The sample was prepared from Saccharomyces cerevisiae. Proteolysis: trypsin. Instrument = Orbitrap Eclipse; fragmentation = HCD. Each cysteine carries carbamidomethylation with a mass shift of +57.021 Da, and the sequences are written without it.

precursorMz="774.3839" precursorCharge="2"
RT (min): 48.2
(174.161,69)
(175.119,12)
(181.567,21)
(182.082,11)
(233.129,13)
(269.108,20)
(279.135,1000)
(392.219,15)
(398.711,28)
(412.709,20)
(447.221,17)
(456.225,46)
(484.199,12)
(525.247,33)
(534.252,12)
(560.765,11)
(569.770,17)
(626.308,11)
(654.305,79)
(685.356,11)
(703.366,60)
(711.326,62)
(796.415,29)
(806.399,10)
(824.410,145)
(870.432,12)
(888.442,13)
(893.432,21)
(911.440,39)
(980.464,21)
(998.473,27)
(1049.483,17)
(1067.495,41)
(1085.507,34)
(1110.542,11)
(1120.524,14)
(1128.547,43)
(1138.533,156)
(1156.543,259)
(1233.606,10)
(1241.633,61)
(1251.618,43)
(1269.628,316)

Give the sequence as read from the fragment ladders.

For precursor m/z 774.3839 and charge 2+: neutral mass 1546.753 Da.

Stepping through the y ions from the C-terminus, beginning from water plus a proton (19.018):
y1 182.082: +163.064 = Y
y2 279.135: +97.053 = P
y3 392.219: +113.084 = L/I
The whole peptide (MH+) lies 1155.54 above the last y ion, matching a gap, not read here

b series read N-terminus first; origin at a proton (1.007):
b2 269.108: +268.101 = a gap that may be H + M (this step gives no order)
b 484.199: +215.091 = a gap that may be N + T, or Q + S (this step gives no order)
b 654.305: +170.106 = a gap that may be A + V, or G + L/I (this step gives no order)
b 711.326: +57.021 = G
b 824.410: +113.084 = L/I
b 911.440: +87.030 = S
b 998.473: +87.033 = S
b 1085.507: +87.034 = S
b 1156.543: +71.036 = A
b 1269.628: +113.085 = L/I
From the last b ion to the whole peptide (MH+, less water): 260.12 = a gap that may be L/I + M(+15.99), or P + Y (this step gives no order)

Putting the steps together: [268.101 Da][215.091 Da][170.106 Da]GLSSSALPY. This is not a full sequence. L = Leu or Ile.

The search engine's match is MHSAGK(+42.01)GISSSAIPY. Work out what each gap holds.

Gap 268.101 -> MH (268.099)
Gap 215.091 -> SAG (215.091)
Gap 170.106 -> K(+42.01) (170.106)
The peptide's calculated mass is 1546.745 Da.

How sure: 0.99
Fragment annotation:
182.082: y1
269.108: b2
279.135: y2
392.219: y3
412.709: b8++
447.221: b9-H2O++
456.225: b9++
484.199: b5
534.252: b11-H2O++
569.770: b12-H2O++
626.308: b13-H2O++
654.305: b6
711.326: b7
796.415: a8
806.399: b8-H2O
824.410: b8
893.432: b9-H2O
911.440: b9
980.464: b10-H2O
998.473: b10
1067.495: b11-H2O
1085.507: b11
1128.547: a12
1138.533: b12-H2O
1156.543: b12
1241.633: a13
1251.618: b13-H2O
1269.628: b13